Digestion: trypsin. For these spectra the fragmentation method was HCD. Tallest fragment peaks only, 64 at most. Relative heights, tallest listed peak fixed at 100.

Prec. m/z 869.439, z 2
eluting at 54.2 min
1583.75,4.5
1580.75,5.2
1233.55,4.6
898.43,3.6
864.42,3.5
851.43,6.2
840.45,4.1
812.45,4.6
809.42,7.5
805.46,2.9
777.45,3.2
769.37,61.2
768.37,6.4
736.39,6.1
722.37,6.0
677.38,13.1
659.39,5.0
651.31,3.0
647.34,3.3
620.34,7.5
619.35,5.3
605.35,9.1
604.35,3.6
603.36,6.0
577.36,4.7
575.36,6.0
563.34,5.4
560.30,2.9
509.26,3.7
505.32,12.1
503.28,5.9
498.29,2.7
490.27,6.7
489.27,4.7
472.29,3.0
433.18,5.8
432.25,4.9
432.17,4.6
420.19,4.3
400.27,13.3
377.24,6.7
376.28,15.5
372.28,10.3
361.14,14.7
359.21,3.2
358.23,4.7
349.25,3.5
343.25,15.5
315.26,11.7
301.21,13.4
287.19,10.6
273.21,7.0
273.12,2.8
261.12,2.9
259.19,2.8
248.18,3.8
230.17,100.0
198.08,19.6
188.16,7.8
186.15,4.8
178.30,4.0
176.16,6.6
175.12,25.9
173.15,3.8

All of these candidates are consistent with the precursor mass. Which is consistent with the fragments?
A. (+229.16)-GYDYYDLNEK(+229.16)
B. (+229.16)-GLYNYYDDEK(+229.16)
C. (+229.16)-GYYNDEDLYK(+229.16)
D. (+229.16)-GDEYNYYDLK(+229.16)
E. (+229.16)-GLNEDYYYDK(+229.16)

B.

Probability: 99%
Matched peaks: 230.17 = whole tag; 376.28 = y1; 400.27 = b2; 677.38 = b4; 505.32 = y2; 287.19 = b1; 372.28 = a2; 620.34 = y3; 563.34 = b3; 1233.55 = b8; 812.45 = a5; 840.45 = b5; 898.43 = y5; 259.19 = a1